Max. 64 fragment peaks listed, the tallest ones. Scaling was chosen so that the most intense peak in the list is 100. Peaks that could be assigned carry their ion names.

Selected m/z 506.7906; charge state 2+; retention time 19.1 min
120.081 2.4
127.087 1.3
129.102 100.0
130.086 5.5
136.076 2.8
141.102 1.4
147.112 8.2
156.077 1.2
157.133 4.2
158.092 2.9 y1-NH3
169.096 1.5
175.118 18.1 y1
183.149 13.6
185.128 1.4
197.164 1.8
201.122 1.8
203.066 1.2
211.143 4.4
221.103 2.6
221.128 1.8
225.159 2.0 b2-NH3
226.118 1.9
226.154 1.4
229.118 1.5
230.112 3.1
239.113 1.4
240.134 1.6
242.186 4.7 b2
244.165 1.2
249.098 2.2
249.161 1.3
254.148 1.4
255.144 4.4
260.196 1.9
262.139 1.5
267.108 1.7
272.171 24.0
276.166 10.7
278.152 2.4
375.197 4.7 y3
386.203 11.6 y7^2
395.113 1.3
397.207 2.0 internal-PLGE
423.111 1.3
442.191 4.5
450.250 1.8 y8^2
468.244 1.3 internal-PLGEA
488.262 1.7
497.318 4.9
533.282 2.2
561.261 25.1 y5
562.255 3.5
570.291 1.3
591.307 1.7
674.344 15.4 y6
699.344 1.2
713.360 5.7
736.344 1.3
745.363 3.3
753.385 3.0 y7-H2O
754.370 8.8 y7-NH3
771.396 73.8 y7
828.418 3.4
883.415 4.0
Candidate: LKPLGEAER
Confidence: 0.99
Formula: C44H77N13O14
Precursor mass error: -4.6 ppm
Explained intensity: 40%
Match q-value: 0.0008
Protein match: Neurolysin, mitochondrial (Nln, Q91YP2)

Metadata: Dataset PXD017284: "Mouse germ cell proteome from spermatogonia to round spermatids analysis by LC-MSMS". Sampled organism(s): Mus musculus. Recorded for this sample: material: male germ cells; fraction: fraction 1. Enzyme used for proteolysis: trypsin. Fragment spectra were generated by HCD and measured on Q Exactive HF.